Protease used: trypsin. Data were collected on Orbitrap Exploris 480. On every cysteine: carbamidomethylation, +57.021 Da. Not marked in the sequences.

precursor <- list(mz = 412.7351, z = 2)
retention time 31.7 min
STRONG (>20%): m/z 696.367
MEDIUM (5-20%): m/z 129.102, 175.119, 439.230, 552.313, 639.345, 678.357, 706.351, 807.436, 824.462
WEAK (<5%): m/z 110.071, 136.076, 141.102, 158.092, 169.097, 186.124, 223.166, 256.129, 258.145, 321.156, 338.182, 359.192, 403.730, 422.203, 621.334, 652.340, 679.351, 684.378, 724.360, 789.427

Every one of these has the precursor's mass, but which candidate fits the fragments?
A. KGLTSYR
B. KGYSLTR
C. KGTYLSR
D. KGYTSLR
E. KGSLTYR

Option E. Matched b and y ions: 5 for A, 4 for B, 4 for C, 4 for D and 7 for E.

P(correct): 0.99
Peak identities: 175.119 [y1], 338.182 [y2], 439.230 [y3], 552.313 [y4], 639.345 [y5], 696.367 [y6], 186.124 [b2], 158.092 [y1-NH3], 321.156 [y2-NH3], 422.203 [y3-NH3], 621.334 [y5-H2O], 678.357 [y6-H2O], 169.097 [b2-NH3], 256.129 [b3-NH3], 403.730 [prec-H2O^2], 824.462 [prec], 258.145 [int(GSL)], 359.192 [int(GSLT)], 136.076 [immonium Y]